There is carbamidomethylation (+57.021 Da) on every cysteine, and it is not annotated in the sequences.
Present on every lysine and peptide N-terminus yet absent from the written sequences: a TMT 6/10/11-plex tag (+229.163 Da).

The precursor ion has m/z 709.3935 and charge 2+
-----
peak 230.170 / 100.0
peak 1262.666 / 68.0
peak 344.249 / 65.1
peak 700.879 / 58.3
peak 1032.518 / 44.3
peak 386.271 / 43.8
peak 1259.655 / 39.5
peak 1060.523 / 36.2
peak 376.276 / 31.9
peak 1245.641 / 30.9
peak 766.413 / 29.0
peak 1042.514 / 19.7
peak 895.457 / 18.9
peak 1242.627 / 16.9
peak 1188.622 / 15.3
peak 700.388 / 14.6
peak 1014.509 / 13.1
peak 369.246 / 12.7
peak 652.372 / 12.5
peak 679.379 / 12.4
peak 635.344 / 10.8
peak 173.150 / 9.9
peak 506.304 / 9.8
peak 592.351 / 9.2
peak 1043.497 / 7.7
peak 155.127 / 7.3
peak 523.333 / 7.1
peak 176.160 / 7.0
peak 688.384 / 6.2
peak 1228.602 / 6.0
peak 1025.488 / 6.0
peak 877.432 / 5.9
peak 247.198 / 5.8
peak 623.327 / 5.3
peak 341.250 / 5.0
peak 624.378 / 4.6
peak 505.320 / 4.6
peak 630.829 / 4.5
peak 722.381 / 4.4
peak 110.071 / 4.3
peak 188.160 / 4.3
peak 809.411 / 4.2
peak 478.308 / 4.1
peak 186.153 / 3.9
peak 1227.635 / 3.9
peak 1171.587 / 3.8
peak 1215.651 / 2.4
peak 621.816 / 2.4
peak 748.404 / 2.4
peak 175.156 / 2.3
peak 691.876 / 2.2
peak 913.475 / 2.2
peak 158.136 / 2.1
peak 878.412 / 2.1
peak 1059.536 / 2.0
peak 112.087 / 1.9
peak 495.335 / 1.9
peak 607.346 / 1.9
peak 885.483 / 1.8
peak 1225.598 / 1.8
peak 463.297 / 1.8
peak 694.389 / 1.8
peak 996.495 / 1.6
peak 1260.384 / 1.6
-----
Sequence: RHESSSEK
Estimated confidence: firm, 99%
Modifications: only the fixed ones; Explained intensity: 54%; Bonds covered: 7 of 7; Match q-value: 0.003; Protein match: Filaggrin (FLG, P20930); Protein positions: 151-158
Labelled peaks: 110.071 = imm H; 112.087 = imm R-NH3; 230.170 = intact tag; 376.276 = y1; 386.271 = b1; 495.335 = a2; 505.320 = y2; 506.304 = b2-NH3; 523.333 = b2; 592.351 = y3; 624.378 = a3; 635.344 = b3-NH3; 652.372 = b3; 679.379 = y4; 700.388 = precursor-H2O++; 700.879 = precursor-NH3++; 722.381 = b4-NH3; 748.404 = y5-H2O; 766.413 = y5; 809.411 = b5-NH3; 895.457 = y6; 913.475 = b6; 1014.509 = y7-H2O; 1025.488 = b7-NH3; 1032.518 = y7; 1042.514 = b7

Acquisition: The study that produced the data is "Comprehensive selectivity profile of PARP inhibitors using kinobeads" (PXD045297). The material is from Homo sapiens. Recorded for this sample: material: lysate mix of HEK293, K-562, HepG2 cells and placenta; method: kinobeads pull-down, TMT labelled. For digestion, trypsin was used.